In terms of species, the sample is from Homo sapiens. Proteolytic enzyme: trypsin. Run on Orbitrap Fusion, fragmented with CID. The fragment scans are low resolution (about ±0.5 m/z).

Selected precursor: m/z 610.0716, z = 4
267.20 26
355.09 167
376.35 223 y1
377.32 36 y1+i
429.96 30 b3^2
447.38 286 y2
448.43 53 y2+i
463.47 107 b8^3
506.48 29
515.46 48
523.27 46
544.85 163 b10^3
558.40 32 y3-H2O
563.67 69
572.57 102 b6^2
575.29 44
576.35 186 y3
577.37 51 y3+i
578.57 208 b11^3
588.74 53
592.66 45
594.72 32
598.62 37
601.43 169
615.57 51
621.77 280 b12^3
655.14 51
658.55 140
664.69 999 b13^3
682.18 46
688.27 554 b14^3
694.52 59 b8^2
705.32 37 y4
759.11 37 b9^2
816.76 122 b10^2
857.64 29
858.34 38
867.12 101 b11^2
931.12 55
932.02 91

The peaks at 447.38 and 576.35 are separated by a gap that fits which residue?
The peaks are 128.97 apart, matching glutamate (E) with residue mass 129.04.

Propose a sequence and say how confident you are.
[TMT6plex]-RK[TMT6plex]DADVEDEDTEEAK[TMT6plex], 99%

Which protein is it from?
RNA helicase aquarius (AQR, O60306), residues 761 to 775.